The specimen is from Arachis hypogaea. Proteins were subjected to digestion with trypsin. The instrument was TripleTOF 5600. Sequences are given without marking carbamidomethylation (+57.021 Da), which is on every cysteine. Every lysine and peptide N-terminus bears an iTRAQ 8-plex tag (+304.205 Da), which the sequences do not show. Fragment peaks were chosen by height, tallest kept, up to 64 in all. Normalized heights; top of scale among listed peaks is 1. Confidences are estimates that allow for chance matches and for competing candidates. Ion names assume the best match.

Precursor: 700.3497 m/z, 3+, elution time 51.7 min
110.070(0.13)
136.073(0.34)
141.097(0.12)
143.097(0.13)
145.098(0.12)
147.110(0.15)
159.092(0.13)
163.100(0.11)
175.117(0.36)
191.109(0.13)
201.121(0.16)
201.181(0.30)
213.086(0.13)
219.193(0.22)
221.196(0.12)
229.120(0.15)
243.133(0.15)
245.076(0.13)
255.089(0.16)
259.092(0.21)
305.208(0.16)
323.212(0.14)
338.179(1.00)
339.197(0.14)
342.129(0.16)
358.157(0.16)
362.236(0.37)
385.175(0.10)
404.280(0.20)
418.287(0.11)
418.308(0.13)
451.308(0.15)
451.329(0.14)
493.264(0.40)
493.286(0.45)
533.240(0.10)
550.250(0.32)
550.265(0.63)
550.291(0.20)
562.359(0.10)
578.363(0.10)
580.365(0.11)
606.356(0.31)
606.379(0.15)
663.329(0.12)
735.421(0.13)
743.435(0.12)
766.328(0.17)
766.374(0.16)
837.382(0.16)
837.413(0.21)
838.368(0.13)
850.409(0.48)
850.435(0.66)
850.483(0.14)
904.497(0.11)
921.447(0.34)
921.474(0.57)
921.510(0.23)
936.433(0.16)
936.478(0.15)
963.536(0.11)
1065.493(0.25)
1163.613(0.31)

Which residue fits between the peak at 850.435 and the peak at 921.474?
That is a gap of 71.039, so it matches alanine (A) (residue mass 71.037).

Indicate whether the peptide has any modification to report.
Negative.

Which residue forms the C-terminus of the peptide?
That is arginine (R).

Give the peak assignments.
136.073 is imm Y; 175.117 is y(1); 338.179 is y(2); 362.236 is b(1); 385.175 is internal ATDP; 493.286 is b(2); 533.240 is y(9)++; 550.265 is y(4); 578.363 is a(3); 606.356 is b(3); 766.328 is y(6); 837.382 is y(7); 850.435 is b(5); 921.474 is b(6); 936.433 is y(8); 1065.493 is y(9); 1163.613 is b(8)

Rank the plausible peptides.
GMIEDALEVATDPDYR
Confidence: 99%

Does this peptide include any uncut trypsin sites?
Count: 0.

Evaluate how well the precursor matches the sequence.
Error in ppm: +3.7 (calculated m/z 700.3471).

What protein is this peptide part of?
Coatomer subunit beta' (Ahy_B09g094791, A0A444XC74), residues 667 to 682; it is shared, with other genes numbering 3.